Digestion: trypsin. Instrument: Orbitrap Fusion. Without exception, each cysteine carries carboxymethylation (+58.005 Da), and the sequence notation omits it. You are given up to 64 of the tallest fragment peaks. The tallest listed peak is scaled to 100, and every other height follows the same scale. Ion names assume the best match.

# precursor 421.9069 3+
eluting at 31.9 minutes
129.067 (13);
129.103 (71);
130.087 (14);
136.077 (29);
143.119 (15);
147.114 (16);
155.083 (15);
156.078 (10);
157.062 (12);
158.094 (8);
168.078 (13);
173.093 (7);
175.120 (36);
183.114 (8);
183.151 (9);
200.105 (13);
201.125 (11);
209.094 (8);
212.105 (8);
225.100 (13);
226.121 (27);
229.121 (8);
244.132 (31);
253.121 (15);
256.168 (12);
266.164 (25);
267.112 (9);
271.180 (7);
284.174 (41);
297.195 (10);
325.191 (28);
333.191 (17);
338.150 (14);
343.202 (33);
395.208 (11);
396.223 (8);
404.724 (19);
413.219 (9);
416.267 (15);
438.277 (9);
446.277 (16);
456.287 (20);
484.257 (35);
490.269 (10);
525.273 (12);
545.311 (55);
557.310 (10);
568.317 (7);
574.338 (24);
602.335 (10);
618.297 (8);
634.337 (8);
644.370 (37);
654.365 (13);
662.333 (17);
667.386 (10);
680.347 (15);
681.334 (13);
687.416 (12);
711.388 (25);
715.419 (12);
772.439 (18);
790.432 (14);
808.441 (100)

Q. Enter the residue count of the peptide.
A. Its length is 12 residues.

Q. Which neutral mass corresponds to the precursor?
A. The expression (m/z − 1.00728) × 3 evaluates to 1262.699 Da.

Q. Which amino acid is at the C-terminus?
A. The residue is lysine (K).

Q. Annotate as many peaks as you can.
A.
- y1, 147.114
- y2, 284.174
- y3, 413.219
- y4, 484.257
- y6, 654.365
- y7, 711.388
- y8, 808.441
- y8^2, 404.724
- b2, 229.121
- b4, 456.287
- b7, 667.386
- y1-H2O, 129.103
- y1-NH3, 130.087
- y2-H2O, 266.164
- y3-H2O, 395.208
- y8-H2O, 790.432
- b4-H2O, 438.277
- b7-H2O^2, 325.191
- a2, 201.125
- internal-PGG, 212.105
- internal-AEH, 338.150
- internal-N(+0.98)KV, 343.202
- internal-PGGLAE, 525.273

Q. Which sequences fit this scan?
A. LN(+0.98)KVPGGLAEHK (98%)

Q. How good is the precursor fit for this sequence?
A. The theoretical m/z is 421.9067, which gives an error of +0.5 ppm.

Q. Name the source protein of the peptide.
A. Decorin (DCN, Q9XSD9), residues 282 to 293 (shared; other genes: 6).

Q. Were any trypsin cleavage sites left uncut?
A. 1, after K3.